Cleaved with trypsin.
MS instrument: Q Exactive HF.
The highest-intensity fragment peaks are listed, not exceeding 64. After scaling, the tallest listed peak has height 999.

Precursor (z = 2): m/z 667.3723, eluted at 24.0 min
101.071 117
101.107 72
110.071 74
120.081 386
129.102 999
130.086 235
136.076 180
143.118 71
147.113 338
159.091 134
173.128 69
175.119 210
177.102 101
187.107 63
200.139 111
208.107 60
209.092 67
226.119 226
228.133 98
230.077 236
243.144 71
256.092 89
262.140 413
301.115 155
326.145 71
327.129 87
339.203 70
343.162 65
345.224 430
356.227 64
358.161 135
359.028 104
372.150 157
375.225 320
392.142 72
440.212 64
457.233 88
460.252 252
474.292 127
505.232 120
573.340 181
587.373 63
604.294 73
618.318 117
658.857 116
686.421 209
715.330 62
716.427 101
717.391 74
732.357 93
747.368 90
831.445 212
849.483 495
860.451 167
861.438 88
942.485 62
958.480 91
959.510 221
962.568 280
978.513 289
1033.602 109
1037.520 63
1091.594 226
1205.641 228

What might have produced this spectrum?
KNLFDELVLDK
Reliability: 0.99

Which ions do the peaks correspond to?
a1 101.107
immonium F 120.081
y1-H2O 129.102
y1-NH3 130.086
y1 147.113
internal NL-CO 200.139
b2-NH3 226.119
internal NL 228.133
b2 243.144
y2 262.140
b3-NH3 339.203
b3 356.227
internal DEL 358.161
y3 375.225
internal FDE 392.142
y4 474.292
internal LFDE 505.232
y5 587.373
b5 618.318
precursor-NH3++ 658.857
y6 716.427
b6 747.368
y7 831.445
b7 860.451
b8-NH3 942.485
b8 959.510
y8 978.513
y9 1091.594
y10 1205.641

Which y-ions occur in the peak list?
y1, y2, y3, y4, y5, y6, y7, y8, y9 and y10.